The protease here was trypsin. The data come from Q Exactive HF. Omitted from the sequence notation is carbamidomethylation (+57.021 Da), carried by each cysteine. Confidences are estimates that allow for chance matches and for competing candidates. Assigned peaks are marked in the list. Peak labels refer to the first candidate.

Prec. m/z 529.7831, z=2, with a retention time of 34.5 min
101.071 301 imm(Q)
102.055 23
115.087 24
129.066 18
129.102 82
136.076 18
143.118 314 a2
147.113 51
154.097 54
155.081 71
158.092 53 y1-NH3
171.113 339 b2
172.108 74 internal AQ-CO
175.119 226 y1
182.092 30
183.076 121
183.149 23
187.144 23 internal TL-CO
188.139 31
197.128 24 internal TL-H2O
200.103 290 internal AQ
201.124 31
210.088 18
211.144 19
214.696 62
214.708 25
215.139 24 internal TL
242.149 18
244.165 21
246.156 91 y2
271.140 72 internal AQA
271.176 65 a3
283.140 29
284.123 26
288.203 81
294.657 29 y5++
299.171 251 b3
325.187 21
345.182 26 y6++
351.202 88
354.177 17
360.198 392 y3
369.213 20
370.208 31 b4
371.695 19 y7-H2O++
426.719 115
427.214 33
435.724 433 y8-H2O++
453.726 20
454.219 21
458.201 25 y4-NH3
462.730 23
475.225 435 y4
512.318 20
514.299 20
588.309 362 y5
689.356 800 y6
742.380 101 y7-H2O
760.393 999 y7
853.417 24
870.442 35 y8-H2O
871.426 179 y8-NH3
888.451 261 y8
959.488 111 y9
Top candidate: VAQATLDNAR, probability 99%
Modified residues: none | Error: +0.0 ppm | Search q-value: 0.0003 | Stretches of unproven order: none